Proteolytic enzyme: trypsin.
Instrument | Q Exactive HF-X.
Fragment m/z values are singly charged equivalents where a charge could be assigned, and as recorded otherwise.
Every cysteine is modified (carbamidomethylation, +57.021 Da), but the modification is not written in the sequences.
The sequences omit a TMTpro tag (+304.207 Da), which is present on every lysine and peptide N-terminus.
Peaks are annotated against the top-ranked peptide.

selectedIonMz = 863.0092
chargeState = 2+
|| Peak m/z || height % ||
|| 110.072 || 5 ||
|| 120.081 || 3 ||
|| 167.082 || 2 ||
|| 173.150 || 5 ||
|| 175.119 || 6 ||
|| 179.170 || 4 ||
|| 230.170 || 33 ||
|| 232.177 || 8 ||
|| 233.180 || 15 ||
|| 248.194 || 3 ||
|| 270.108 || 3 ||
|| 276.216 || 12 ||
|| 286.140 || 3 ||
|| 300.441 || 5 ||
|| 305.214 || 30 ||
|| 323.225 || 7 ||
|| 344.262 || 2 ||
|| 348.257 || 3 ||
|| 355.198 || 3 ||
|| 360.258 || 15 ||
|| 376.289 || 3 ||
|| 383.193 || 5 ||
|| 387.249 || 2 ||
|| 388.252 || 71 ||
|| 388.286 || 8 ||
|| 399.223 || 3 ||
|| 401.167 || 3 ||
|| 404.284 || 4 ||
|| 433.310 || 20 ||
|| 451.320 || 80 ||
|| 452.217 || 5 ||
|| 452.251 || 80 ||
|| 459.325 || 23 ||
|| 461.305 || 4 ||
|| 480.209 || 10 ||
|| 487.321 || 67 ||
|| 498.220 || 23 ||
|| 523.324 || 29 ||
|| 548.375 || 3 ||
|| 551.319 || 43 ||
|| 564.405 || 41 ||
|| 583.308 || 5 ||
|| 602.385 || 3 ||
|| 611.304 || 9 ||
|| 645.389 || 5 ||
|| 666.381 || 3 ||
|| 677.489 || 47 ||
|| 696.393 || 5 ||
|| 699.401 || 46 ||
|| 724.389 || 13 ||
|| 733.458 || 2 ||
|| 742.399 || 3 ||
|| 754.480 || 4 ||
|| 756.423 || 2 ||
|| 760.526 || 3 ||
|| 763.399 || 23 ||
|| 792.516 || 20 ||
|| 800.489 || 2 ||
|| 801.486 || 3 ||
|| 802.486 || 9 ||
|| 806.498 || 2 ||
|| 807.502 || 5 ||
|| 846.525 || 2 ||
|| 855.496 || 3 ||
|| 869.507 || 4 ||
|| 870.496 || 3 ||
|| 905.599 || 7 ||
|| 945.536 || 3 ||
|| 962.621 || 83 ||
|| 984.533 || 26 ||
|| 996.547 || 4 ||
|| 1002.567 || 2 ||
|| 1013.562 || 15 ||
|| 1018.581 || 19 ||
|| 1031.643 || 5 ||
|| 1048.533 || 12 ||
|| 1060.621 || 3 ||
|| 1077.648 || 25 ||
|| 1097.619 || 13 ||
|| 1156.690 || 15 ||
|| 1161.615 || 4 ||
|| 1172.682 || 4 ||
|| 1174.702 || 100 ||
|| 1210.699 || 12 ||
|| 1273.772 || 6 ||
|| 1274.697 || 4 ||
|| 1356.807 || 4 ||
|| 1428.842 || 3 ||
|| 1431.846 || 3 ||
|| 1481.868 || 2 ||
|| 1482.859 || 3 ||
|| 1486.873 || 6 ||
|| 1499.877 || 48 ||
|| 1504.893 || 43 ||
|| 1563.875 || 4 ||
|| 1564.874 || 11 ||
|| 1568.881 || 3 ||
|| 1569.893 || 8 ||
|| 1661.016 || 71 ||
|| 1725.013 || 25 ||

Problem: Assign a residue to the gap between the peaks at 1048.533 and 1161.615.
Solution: The peaks are 113.082 apart, matching leucine or isoleucine (L/I) with residue mass 113.084.

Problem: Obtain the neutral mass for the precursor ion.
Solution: In daltons, 1724.004, from (m/z − 1.00728) × 2.

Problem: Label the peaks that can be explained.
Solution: {"451.320": "y1+", "564.405": "y2+", "677.489": "y3+", "792.516": "y4+", "905.599": "y5+", "962.621": "y6+", "1077.648": "y7+", "1174.702": "y8+", "1273.772": "y9+", "452.251": "b1+", "551.319": "b2+", "763.399": "b4+", "1048.533": "b7+", "1161.615": "b8+", "1274.697": "b9+", "433.310": "y1-H2O+", "1060.621": "y7-NH3+", "1156.690": "y8-H2O+", "487.321": "b2-CH4SO+", "699.401": "b4-CH4SO+", "756.423": "b5-CH4SO+", "869.507": "b6-CH4SO+", "984.533": "b7-CH4SO+", "1097.619": "b8-CH4SO+", "1210.699": "b9-CH4SO+", "523.324": "a2+", "1725.013": "prec+", "270.108": "internal PN(+0.98)G", "286.140": "internal N(+0.98)GL", "383.193": "internal PN(+0.98)GL", "399.223": "internal GLDI", "401.167": "internal N(+0.98)GLD", "498.220": "internal PN(+0.98)GLD", "611.304": "internal PN(+0.98)GLDI", "305.214": "cleaved tag"}

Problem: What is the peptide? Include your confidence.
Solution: M(+15.99)VPN(+0.98)GLDILK [near certain]

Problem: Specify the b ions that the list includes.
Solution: b1, b2, b4, b7, b8 and b9.

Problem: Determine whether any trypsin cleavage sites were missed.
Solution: The peptide contains none.

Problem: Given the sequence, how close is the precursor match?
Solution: The calculated m/z is 863.0092, so the error is -0.1 ppm.